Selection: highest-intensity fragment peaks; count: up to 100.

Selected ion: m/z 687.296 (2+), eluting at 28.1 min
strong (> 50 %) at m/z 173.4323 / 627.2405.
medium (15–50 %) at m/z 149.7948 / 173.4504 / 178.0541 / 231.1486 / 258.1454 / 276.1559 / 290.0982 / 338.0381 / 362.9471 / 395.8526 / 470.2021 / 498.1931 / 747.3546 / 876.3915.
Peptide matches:
1. SSDAHELGEGDEK	90%
Mods: none | Chemical formula: C54H84N16O26 | Calculated monoisotopic mass: 1372.5743 Da | Intensity explained: 51% | Bonds covered: 4 of 12 | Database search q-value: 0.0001 | Source protein: F-actin-uncapping protein LRRC16A (Carmil1, Q6EDY6) | Residues: 1050-1062 | Organism: Mus musculus | Measured neutral mass: 1372.577 Da | Residues the ladder does not order: S1-D3, A4-H5, L7-D11, E12-K13
Identified fragments: 276.1559 is y2; 747.3546 is y7; 876.3915 is y8; 290.0982 is b3; 498.1931 is b5; 627.2405 is b6; 258.1454 is y2-H2O; 470.2021 is a5

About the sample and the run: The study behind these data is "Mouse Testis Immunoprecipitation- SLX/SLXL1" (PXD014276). Organism(s): Mus musculus. The sample: material: testis lysate; treatment: SLX/SLXL1 antibody immunoprecipitation. Protein cleavage by trypsin. Fragmentation was done with HCD.